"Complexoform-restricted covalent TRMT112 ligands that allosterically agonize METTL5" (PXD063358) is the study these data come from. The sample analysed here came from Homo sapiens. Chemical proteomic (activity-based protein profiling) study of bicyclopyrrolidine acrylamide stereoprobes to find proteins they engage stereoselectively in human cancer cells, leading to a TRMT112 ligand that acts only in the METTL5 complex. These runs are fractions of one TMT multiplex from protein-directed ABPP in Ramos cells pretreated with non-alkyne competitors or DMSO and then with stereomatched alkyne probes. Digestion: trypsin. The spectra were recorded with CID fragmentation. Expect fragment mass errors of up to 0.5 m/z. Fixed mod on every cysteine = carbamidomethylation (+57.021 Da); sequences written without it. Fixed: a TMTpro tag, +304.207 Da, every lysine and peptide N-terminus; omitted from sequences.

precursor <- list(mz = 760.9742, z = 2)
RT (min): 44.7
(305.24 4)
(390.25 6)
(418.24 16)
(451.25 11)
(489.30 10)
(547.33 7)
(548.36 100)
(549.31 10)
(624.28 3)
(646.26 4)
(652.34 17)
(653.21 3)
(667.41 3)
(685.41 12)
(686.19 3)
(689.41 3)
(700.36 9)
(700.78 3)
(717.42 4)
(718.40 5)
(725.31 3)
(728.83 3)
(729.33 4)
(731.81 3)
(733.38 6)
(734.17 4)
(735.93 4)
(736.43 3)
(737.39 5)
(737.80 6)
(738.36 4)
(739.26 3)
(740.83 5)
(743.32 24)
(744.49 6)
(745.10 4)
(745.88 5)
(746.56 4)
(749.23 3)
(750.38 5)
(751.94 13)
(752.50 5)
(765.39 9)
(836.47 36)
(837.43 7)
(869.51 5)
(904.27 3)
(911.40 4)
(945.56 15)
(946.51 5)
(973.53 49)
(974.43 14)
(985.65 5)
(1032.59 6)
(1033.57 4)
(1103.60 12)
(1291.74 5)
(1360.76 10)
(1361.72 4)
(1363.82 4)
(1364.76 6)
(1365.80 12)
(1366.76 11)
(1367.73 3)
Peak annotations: 451.25 [y1], 548.36 [y2], 685.41 [y3], 869.51 [y5], 1032.59 [y6], 1103.60 [y7], 418.24 [b1], 489.30 [b2], 652.34 [b3], 765.39 [b4], 836.47 [b5], 973.53 [b6], 667.41 [y3-H2O], 390.25 [a1], 624.28 [a3], 945.56 [a6], 751.94 [p-H2O^2], 549.31 [y2 isotope], 653.21 [b3 isotope], 837.43 [b5 isotope], 974.43 [b6 isotope], 1033.57 [y6 isotope]
Match: LAYIAHPK - 0.99
Modified residues: only the fixed ones
Chemical formula: C60[13C]14H119N13[15N]4O16
Calculated monoisotopic mass: 1519.9372 Da
Mass error: -2.2 ppm
Cleavages seen: 7 of 7
Observed mass: 1519.934 Da
Residues whose order the peaks leave open: none